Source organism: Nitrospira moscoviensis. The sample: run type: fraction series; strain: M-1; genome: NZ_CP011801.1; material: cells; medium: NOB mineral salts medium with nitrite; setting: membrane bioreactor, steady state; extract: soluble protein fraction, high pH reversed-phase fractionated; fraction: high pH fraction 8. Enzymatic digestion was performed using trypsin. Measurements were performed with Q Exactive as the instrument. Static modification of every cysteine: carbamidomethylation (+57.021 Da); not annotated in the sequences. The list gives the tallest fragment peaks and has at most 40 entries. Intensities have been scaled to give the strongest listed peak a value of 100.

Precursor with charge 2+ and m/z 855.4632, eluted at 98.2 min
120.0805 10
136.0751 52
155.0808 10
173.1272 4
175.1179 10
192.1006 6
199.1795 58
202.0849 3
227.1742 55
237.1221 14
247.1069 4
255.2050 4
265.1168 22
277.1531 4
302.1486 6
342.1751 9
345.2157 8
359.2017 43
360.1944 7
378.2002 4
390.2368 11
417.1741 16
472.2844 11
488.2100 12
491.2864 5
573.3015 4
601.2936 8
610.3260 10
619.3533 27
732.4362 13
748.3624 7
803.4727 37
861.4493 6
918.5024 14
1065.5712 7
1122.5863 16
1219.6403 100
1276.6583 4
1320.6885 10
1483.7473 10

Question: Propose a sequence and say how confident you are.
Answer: LLYTPGFDAIFIPSR - firm

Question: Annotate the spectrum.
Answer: 120.0805 (Imm-F); 136.0751 (Imm-Y); 155.0808 (internal PG); 175.1179 (y1); 199.1795 (a2); 227.1742 (b2); 237.1221 (internal YT-28); 247.1069 (internal YT-18); 265.1168 (internal YT); 277.1531 (internal LY); 302.1486 (internal PGF); 342.1751 (y3-17); 359.2017 (y3); 378.2002 (internal LYT); 390.2368 (b3); 417.1741 (internal PGFD); 472.2844 (y4); 488.2100 (internal PGFDA); 491.2864 (b4); 601.2936 (internal PGFDAI); 610.3260 (y11^2+); 619.3533 (y5); 732.4362 (y6); 803.4727 (y7); 918.5024 (y8); 1065.5712 (y9); 1122.5863 (y10); 1219.6403 (y11); 1320.6885 (y12); 1483.7473 (y13)

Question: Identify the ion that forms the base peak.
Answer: The signal at m/z 1219.6403 corresponds to y11, namely the last 11 residues (PGFDAIFIPSR), charge 1+.

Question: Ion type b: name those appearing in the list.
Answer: b2, b3 and b4.